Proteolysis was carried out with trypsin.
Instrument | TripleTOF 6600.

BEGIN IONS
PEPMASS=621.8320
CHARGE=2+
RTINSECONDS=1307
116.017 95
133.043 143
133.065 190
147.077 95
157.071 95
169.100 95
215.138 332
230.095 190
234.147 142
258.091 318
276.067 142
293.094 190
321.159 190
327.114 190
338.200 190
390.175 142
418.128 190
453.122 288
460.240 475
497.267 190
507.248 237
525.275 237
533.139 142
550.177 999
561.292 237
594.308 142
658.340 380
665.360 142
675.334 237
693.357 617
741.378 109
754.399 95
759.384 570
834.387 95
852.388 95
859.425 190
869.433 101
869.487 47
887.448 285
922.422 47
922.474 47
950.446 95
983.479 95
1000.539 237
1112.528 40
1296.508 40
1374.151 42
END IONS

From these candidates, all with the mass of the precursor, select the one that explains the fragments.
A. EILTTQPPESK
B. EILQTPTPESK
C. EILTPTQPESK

EILQTPTPESK, listed as B. The counts of b and y ions that match are 4 for A, 7 for B and 4 for C.

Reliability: 99%
Identified fragments:
215.138,a2
234.147,y2
321.159,y6-NH3(2+)
460.240,y4
561.292,y5
658.340,y6
665.360,b6-NH3
741.378,y7-H2O
759.384,y7
869.433,y8-H2O
887.448,y8
1000.539,y9